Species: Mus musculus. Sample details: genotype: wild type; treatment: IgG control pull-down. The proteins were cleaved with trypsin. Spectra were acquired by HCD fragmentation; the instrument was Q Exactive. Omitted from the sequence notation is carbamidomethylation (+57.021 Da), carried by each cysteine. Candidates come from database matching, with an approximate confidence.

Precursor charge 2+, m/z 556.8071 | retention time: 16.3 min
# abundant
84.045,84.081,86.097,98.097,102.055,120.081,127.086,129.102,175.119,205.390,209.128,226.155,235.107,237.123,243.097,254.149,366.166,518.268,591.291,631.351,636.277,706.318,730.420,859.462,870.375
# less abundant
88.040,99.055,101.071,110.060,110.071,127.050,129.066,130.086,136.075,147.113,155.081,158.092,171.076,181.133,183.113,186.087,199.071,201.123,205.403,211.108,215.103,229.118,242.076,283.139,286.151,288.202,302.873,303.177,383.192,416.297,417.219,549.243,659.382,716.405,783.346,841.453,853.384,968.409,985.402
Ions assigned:
  175.119 y(1)
  303.177 y(2)
  417.219 y(3)
  518.268 y(4)
  631.351 y(5)
  730.420 y(6)
  859.462 y(7)
  155.081 b(1)
  254.149 b(2)
  383.192 b(3)
  158.092 y(1)-NH3
  286.151 y(2)-NH3
  841.453 y(7)-H2O
  237.123 b(2)-NH3
  366.166 b(3)-NH3
  127.086 a(1)
  226.155 a(2)
  201.123 int VE-CO
  211.108 int VE-H2O
  229.118 int VE
  84.045 imm. E-H2O
  86.097 imm. L/I
  101.071 imm. Q
  102.055 imm. E
Peptide: [Delta:H(2)C(2)]-QVEVLTNQR
How sure: 80%
Other possibilities: none found
Measured neutral mass: 1111.600 Da